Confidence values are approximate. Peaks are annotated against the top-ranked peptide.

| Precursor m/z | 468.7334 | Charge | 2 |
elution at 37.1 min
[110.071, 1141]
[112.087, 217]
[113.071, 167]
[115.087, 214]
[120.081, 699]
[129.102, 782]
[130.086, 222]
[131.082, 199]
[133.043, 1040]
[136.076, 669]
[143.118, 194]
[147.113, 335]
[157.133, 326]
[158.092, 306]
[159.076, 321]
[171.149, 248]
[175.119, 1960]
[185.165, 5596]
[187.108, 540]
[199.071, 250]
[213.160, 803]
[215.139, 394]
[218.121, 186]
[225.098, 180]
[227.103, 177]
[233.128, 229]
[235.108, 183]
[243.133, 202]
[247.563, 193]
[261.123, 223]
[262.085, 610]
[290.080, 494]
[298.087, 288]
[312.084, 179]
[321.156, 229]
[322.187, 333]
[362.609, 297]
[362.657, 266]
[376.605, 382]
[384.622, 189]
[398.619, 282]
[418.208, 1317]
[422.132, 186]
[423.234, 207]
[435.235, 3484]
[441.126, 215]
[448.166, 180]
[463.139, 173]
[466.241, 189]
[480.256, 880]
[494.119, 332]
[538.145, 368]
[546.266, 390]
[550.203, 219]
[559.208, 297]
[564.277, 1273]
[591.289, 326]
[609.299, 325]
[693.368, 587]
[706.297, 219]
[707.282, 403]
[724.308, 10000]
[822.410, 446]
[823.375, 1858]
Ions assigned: 175.119 [y1 +R] | 435.235 [y3 +PY] | 564.277 [y4 +E] | 724.308 [y5 +C(cam)] | 362.657 [y5^2] | 823.375 [y6 +V] | 213.160 [b2 +LV] | 158.092 [y1-NH3] | 321.156 [y2-NH3] | 418.208 [y3-NH3] | 546.266 [y4-H2O] | 706.297 [y5-H2O] | 707.282 [y5-NH3] | 185.165 [a2] | 227.103 [internal EP] | 233.128 [internal PY-CO] | 261.123 [internal PY] | 262.085 [internal C(cam)E-CO] | 290.080 [internal C(cam)E] | 112.087 [imm(R-NH3)] | 133.043 [imm(C(cam))] | 136.076 [imm(Y)]
Candidate: LVC(cam)EPYR
Match probability: 99%
Runners-up: none
Molecular formula: C41H65N11O12S
Monoisotopic mass: 935.4535 Da
Precursor mass error: -1.3 ppm
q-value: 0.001
Measured neutral mass: 935.452 Da
Order not shown by the fragments: P5-Y6

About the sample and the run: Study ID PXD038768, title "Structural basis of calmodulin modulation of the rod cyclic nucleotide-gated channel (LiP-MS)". Species: Bos taurus. Sample conditions: material: rod outer segment membranes. Proteins were proteolysed with trypsin. Precursors were fragmented using HCD; instrument: Orbitrap Exploris 480.